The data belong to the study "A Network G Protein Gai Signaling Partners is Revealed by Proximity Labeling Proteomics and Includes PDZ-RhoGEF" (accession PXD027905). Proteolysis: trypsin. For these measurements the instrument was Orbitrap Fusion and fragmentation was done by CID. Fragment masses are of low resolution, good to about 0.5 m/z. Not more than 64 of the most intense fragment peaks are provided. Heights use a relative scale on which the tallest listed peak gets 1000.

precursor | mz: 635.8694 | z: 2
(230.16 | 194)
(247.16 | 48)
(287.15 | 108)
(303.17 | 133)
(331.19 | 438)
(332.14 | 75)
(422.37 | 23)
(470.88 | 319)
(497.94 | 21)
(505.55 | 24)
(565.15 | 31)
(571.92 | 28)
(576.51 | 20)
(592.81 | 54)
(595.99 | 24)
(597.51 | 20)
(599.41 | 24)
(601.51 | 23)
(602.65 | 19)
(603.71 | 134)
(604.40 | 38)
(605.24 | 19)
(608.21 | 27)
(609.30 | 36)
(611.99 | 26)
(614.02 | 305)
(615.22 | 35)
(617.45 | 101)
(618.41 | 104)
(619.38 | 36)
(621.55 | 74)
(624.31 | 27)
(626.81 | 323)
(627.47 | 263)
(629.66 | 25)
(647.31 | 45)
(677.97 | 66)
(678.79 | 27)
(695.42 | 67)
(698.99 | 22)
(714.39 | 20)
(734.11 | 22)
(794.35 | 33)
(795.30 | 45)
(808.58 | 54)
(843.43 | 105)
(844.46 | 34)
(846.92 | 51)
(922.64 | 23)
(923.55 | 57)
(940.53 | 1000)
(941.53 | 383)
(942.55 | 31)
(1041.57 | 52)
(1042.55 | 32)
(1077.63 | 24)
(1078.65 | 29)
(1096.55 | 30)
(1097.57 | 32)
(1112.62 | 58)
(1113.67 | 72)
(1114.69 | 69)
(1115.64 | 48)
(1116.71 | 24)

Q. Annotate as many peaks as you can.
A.
* 303.17 = a1
* 331.19 = b1
* 470.88 = y9(2+)
* 624.31 = b4
* 626.81 = precursor-H2O(2+)
* 647.31 = y6
* 695.42 = b5
* 808.58 = b6
* 843.43 = y8
* 844.46 = y8 isotope
* 923.55 = y9-NH3
* 940.53 = y9
* 941.53 = y9 isotope
* 1078.65 = b9-H2O
* 1096.55 = b9

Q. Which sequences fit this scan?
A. [TMT6plex]-TPPVALNSSR
Estimated confidence: 0.99